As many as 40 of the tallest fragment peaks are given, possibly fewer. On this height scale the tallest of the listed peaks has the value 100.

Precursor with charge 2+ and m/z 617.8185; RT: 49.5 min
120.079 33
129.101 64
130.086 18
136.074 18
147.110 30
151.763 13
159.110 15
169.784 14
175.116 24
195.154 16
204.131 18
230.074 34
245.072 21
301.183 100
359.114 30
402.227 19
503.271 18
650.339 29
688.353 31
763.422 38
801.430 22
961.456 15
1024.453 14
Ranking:
- GGDEIIFTTPGK (confidence 99%)
Mods: none; Error: -1.4 ppm; Explained intensity: 71%; Cleavages seen: 9 of 11; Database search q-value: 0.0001; Measured neutral mass: 1233.622 Da; Order not fixed by the main ion series: G1-D3
Peak annotations: 120.079 = F immonium | 129.101 = y1-H2O | 130.086 = y1-NH3 | 147.110 = y1 | 204.131 = y2 | 230.074 = b3 | 245.072 = internal DE | 301.183 = y3 | 359.114 = b4 | 402.227 = y4 | 503.271 = y5 | 650.339 = y6 | 763.422 = y7

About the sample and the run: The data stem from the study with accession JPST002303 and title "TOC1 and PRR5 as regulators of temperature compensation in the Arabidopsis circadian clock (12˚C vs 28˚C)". The sample analysed here came from Arabidopsis thaliana. Proteins were proteolysed with trypsin. Mass spectrometer Orbitrap Exploris 480, fragmentation HCD.